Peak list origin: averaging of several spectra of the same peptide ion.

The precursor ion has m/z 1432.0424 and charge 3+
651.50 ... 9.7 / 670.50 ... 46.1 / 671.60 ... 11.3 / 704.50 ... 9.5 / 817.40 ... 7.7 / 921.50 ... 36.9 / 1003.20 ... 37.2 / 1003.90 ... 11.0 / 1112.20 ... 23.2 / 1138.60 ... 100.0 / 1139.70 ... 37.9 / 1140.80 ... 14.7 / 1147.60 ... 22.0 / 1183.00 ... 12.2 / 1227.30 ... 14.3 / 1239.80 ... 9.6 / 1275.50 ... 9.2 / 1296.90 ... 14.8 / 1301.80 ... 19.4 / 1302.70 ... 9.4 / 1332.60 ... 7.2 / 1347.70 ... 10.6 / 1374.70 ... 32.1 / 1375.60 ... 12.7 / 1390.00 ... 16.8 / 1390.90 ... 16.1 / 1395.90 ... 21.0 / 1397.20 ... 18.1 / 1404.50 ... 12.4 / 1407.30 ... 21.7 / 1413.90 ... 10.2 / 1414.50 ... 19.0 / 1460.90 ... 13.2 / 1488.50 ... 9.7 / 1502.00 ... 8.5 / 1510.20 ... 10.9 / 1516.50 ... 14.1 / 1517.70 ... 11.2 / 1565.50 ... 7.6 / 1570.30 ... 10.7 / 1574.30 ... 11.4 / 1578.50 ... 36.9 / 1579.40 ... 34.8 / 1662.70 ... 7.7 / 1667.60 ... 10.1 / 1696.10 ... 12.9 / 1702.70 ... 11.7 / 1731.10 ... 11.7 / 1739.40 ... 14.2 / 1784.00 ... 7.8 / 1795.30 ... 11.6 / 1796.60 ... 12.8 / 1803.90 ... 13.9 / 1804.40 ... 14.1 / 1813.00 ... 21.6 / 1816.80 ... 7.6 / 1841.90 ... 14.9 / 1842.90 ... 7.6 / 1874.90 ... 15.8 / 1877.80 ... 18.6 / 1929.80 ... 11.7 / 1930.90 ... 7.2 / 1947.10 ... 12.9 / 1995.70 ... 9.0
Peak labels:
y6+: 670.50
y11+: 1138.60
y12+ +Y: 1301.80
y12++: 651.50
y17+: 1841.90
y17++: 921.50
y18++ +Y: 1003.20
y20++ +SM: 1112.20
y22++ +AA: 1183.00
y23++ +L: 1239.80
y24++ +N: 1296.90
y26++ +DA: 1390.00
y28++ +AA: 1460.90
y29++ +V: 1510.20
y30++ +Q: 1574.30
y31++ +W: 1667.60
y32++ +G: 1696.10
y33++ +S: 1739.40
y35++ +YL: 1877.80
b7+: 704.50
b8+ +L: 817.40
b13+: 1374.70
b17+: 1702.70
b18+ +N: 1816.80
b24++: 1227.30
b27++ +PDQ: 1397.20
b30++ +SLY: 1578.50
b32++ +PA: 1662.70
b35++ +NSV: 1813.00
y30-H2O++: 1565.50
b35-H2O++: 1803.90
b11+ or y21++: 1147.60
b12+ or b25++: 1275.50
y6+ iso1: 671.60
y11+ iso1: 1139.70
y12+ iso1: 1302.70
b13+ iso1: 1375.60
y17+ iso1: 1842.90
Proposed sequence: AGIEAVYLSGWQVAADANLAASMYPDQSLYPANSVPAVVER
Probability correct: 0.99
Formula: C192H293N49O61S
Calculated mass: 4293.1052 Da
Share of listed intensity explained: 68%
Backbone bonds with an ion: 20 of 40
Protein match: Isocitrate lyase (aceA, P0A9G6)
Organism: Escherichia coli
Residues the ladder does not order: A1-V6, D16-A17, S22-M23, P25-Q27, S28-L29, P31-A32, N33-V35, P36-R41

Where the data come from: The sample comes from Escherichia coli. Tandem mass spectra were obtained by CID. Expect fragment mass errors of up to 0.5 m/z.